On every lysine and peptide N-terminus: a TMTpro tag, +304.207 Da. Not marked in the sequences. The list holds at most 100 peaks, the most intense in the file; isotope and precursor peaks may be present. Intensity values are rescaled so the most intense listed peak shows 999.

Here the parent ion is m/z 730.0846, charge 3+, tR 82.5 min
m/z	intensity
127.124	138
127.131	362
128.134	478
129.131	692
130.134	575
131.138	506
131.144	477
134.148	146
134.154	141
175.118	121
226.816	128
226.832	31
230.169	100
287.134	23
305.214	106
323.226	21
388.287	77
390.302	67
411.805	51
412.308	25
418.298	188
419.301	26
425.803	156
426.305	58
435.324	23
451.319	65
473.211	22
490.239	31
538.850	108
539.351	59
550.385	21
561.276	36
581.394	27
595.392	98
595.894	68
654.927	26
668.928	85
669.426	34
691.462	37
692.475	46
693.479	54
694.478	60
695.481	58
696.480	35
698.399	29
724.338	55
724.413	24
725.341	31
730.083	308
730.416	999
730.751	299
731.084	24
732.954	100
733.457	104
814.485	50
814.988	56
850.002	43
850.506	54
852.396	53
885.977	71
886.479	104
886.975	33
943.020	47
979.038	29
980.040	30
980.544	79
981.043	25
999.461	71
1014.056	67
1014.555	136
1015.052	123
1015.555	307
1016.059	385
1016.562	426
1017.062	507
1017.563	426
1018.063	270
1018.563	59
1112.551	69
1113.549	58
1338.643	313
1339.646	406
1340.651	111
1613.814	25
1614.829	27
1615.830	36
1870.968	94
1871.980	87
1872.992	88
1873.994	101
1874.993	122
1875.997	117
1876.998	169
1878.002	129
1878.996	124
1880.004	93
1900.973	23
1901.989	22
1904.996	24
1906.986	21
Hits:
- LKPEIFQYAWER | 0.60
- LKPELFQYAWER | 0.35
Leucine and isoleucine cannot be told apart here.
Observed mass: 2187.232 Da
What each peak is (top candidate): 175.118 y1, 490.239 y3, 561.276 y4, 724.338 y5, 852.396 y6, 999.461 y7, 1112.551 y8, 1338.643 y10, 885.977 y11^2+, 418.298 b1, 425.803 b2^2+, 538.850 b4^2+, 595.392 b5^2+, 668.928 b6^2+, 732.954 b7^2+, 814.485 b8^2+, 850.002 b9^2+, 287.134 y2-NH3, 473.211 y3-NH3, 390.302 a1, 724.413 p-NH3^3+, 730.083 p^3+, 305.214 cleaved tag, 127.124 reporter ion, 127.131 reporter ion, 128.134 reporter ion, 129.131 reporter ion, 130.134 reporter ion, 131.138 reporter ion, 131.144 reporter ion, 134.148 reporter ion, 134.154 reporter ion, 419.301 b1 iso1, 426.305 b2^2+ iso1, 539.351 b4^2+ iso1, 595.894 b5^2+ iso1, 669.426 b6^2+ iso1, 725.341 y5 iso1, 733.457 b7^2+ iso1, 814.988 b8^2+ iso1, 850.506 b9^2+ iso1, 886.479 y11^2+ iso1, 886.975 y11^2+ iso2, 1113.549 y8 iso1, 1339.646 y10 iso1, 1340.651 y10 iso2

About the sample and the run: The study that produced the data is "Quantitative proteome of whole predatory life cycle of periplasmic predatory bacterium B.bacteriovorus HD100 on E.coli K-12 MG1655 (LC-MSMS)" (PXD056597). The material is from Bdellovibrio bacteriovorus HD100. The sample: strain: HD100 and K-12 MG1655; material: cell pellet; genotype: wild type; medium: Ca/HEPES buffer. The proteins were cleaved with trypsin. Acquisition was done on Orbitrap Fusion Lumos.